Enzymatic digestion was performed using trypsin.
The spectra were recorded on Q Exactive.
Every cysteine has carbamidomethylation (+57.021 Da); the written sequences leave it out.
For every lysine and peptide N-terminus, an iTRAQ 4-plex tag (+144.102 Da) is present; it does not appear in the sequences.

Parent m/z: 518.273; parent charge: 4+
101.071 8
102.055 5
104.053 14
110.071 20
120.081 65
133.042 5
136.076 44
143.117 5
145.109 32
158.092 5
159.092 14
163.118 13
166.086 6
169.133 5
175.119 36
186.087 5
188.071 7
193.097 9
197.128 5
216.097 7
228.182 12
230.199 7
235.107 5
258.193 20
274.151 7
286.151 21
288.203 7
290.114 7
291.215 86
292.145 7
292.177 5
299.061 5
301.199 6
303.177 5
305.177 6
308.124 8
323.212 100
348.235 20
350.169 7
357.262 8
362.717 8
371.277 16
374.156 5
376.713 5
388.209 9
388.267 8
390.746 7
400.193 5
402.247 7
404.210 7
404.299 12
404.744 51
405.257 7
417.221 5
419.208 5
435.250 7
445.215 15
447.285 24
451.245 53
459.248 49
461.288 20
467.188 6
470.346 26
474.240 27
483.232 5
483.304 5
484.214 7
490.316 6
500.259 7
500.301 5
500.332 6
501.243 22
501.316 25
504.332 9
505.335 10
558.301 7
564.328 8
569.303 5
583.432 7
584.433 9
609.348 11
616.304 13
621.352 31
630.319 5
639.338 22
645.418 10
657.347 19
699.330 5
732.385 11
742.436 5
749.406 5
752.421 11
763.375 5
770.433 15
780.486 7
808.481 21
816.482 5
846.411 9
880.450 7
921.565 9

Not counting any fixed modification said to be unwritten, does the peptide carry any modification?
None to report.

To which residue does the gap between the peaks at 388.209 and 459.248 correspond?
gap=71.039; residue=alanine (A); residue mass=71.037

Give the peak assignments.
101.071 [immonium Q] | 104.053 [immonium M] | 133.042 [immonium C(cam)] | 136.076 [immonium Y] | 145.109 [whole tag] | 159.092 [immonium W] | 274.151 [y3-NH3++] | 290.114 [GYS-H2O internal] | 291.215 [y1] | 308.124 [GYS internal] | 388.209 [b2] | 451.245 [y2] | 459.248 [b3] | 564.328 [y3] | 621.352 [y4] | 639.338 [b5-H2O] | 657.347 [b5] | 732.385 [y5-NH3] | 742.436 [a6] | 749.406 [y5] | 752.421 [b6-H2O] | 770.433 [b6] | 880.450 [y6]

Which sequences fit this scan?
GWAPTLIGYSMQGLCK [99%]

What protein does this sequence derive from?
Solute carrier family 25 member 3 (Slc25a3, Q8VEM8), residues 117 to 132.

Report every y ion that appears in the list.
y1, y2, y3, y4, y5 and y6.

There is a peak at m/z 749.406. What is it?
Assignment for m/z 749.406: y5, i.e. the last 5 residues (QGLCK), charge 1+.